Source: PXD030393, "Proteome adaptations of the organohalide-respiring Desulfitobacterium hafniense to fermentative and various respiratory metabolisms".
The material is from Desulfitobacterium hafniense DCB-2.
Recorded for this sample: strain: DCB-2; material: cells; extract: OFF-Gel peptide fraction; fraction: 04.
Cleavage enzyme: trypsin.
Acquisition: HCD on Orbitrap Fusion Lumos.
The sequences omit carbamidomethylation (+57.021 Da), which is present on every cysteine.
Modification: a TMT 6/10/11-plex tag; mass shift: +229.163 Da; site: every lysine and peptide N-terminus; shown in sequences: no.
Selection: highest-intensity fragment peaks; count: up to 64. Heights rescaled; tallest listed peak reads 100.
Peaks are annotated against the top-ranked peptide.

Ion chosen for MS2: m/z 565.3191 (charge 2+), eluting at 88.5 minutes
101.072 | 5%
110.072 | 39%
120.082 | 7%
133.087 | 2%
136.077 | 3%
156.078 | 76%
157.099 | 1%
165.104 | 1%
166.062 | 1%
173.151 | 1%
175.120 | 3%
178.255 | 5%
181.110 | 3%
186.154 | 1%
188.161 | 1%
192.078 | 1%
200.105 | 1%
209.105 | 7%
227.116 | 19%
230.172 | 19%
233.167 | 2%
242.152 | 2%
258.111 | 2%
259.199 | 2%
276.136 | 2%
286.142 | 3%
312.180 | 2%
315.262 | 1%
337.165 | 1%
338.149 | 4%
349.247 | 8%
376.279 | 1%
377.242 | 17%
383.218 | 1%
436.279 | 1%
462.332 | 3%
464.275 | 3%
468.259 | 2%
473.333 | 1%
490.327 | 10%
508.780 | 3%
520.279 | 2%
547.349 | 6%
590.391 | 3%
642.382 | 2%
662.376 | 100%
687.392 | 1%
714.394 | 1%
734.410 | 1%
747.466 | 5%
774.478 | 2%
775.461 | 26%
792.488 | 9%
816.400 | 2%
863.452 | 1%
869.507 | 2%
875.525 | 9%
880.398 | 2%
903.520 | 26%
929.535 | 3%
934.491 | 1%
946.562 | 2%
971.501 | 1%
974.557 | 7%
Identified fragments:
156.078	y1
227.116	y2
468.259	y4
377.242	b1
490.327	b2
547.349	b3
662.376	b4
775.461	b5
903.520	b6
974.557	b7
209.105	y2-H2O
337.165	y3-H2O
338.149	y3-NH3
349.247	a1
462.332	a2
747.466	a5
875.525	a6
946.562	a7
200.105	int. QA
242.152	int. LQ
286.142	int. LGD
101.072	immonium Q
110.072	immonium H
120.082	immonium F
230.172	intact tag
Possible sequences:
1. FLGDLQAH	very high
Theoretical neutral mass: 1128.6130 Da | Intensity explained: 83% | Bonds covered: 7 of 7 | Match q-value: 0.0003 | From protein: Flagellar Assembly Protein A N-terminal region domain-containing protein (Dhaf_4099, B8FTL6) | Position in protein: 140-147 | Protein's organism: Desulfitobacterium hafniense | Termini: one end was not made by the enzyme